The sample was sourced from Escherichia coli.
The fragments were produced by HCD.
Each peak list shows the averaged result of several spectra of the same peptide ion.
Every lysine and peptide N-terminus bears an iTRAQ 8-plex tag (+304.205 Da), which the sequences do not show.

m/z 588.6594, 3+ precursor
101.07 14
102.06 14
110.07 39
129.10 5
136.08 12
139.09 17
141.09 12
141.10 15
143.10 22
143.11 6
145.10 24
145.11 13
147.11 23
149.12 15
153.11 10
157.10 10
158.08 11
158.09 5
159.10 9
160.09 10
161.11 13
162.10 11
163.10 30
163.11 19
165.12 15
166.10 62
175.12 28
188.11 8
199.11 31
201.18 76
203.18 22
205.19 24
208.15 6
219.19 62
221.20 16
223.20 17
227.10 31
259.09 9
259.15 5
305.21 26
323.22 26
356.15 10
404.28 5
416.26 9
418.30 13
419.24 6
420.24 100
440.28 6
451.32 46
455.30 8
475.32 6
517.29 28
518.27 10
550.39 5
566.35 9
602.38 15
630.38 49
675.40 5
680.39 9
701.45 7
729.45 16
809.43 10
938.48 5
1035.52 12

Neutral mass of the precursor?
1762.956 Da, which is the difference m/z − 1.00728 multiplied by 3.

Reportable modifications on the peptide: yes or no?
No reportable modification.

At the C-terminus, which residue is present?
Lysine [K].

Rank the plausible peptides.
DPLVPEENDK (firm)

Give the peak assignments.
- y1, 451.32
- y2, 566.35
- y3, 680.39
- y4, 809.43
- y5, 938.48
- y6, 1035.52
- y6++, 518.27
- b1, 420.24
- b2, 517.29
- b3, 630.38
- b4, 729.45
- a3, 602.38
- a4, 701.45
- int. PEE, 356.15
- imm(E), 102.06
- tag ion, 305.21